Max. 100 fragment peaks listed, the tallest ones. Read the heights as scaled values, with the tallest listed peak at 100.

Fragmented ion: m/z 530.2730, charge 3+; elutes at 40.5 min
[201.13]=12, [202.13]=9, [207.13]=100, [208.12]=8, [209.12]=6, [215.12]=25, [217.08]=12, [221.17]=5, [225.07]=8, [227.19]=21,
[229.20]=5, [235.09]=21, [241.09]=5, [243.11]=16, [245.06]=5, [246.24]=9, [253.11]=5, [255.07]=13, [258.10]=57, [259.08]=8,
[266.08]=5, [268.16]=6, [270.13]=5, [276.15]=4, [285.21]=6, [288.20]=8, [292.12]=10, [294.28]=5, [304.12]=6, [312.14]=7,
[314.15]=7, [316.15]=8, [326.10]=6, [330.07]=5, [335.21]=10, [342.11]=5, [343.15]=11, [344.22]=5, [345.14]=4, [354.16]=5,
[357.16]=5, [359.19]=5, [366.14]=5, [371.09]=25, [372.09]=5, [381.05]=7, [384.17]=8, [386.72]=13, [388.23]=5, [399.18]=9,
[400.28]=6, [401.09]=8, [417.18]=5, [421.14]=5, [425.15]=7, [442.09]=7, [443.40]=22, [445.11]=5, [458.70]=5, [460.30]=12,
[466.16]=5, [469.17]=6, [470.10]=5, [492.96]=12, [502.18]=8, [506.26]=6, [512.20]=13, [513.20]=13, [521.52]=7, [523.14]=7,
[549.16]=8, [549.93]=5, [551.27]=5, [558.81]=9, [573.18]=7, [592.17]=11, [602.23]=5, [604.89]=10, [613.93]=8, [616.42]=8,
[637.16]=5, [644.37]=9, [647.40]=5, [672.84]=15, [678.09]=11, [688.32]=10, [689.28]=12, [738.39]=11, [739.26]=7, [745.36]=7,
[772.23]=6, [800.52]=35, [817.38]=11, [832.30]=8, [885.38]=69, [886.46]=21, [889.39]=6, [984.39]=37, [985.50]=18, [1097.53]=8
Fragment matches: 335.21 y3 | 592.17 y6 | 689.28 y7 | 772.23 y8 | 386.72 y8^2+ | 885.38 y9 | 443.40 y9^2+ | 984.39 y10 | 492.96 y10^2+ | 1097.53 y11 | 613.93 y12^2+ | 678.09 y14^2+ | 235.09 b2 | 292.12 b3 | 817.38 b8 | 217.08 b2-H2O | 207.13 a2 | 886.46 y9 iso1 | 985.50 y10 iso1
Interpretation: AYGAELVLT[Dehydrated]PGAEGMK
P(correct): 90%
Formula: C71H113N17O22S
Precursor mass error: +0.3 ppm
Share of listed intensity explained: 37%
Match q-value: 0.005
From protein: Cysteine synthase (cysK, P37887)
Protein positions: 109-124
Organism: Bacillus subtilis

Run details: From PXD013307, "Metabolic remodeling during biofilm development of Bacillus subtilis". organism=Bacillus subtilis subsp. subtilis NCIB 3610 = ATCC 6051 = DSM 10. Experimental condition: strain: NCIB 3610; material: pellicle biofilm cells; time: 32 h. Digestion enzyme: trypsin. The spectra were recorded with HCD fragmentation. Fragments were measured at unit resolution, so match them within 0.5 m/z.